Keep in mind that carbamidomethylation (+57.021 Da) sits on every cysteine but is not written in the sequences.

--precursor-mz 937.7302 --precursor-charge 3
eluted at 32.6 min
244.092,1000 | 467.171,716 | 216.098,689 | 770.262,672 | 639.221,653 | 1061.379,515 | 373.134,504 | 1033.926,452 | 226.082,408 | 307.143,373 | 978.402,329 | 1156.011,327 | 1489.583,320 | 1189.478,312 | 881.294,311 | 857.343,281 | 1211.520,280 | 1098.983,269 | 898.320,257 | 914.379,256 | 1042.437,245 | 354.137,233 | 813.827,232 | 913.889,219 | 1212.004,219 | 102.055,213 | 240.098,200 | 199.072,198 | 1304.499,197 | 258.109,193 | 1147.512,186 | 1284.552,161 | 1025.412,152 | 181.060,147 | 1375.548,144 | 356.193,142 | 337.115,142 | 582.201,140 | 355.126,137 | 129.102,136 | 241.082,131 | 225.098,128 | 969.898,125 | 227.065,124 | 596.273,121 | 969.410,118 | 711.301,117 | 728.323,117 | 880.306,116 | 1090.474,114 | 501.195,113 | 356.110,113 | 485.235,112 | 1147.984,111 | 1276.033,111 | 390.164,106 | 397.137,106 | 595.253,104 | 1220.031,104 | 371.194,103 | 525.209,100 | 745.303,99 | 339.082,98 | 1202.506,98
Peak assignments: 307.143: y2+ +CK, 467.171: y3+ +C, 582.201: y4+ +D, 639.221: y5+ +G, 770.262: y6+ +M, 898.320: y7+ +Q, 1061.379: y8+ +Y, 1189.478: y9+ +K, 595.253: y9++, 1304.499: y10+ +D, 1375.548: y11+ +A, 1489.583: y12+ +N, 745.303: y12++, 813.827: y13++ +H, 857.343: y14++ +S, 913.889: y15++ +L, 978.402: y16++ +E, 1042.437: y17++ +Q, 1098.983: y18++ +L, 1156.011: y19++ +N, 1220.031: y20++ +Q, 1284.552: y21++ +E, 244.092: b2+ +NE, 373.134: b3+ +E, 501.195: b4+ +Q, 728.323: b6+ +NL, 129.102: y1-H2O+, 880.306: y7-H2O+, 881.294: y7-NH3+, 969.410: y16-H2O++, 969.898: y16-NH3++, 1033.926: y17-NH3++, 1090.474: y18-NH3++, 1211.520: y20-NH3++, 1276.033: y21-NH3++, 226.082: b2-H2O+, 227.065: b2-NH3+, 355.126: b3-H2O+, 356.110: b3-NH3+, 711.301: b6-NH3+, 216.098: a2+, 225.098: SH internal, 240.098: EQ-H2O internal, 258.109: EQ internal, 356.193: QNL internal, 371.194: LQE internal, 485.235: EQNL internal, 102.055: imm. E
Potential peptides:
* NEEQNLQELSHNADKYQMGDCCK | 99%
Monoisotopic mass: 2810.1694 Da
Bond coverage: 20 of 22
Residues the ladder does not order: N1-E2, C22-K23

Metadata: Experimental condition: run type: standard. Method used for fragmentation: HCD. Sample: chemically synthesised peptides.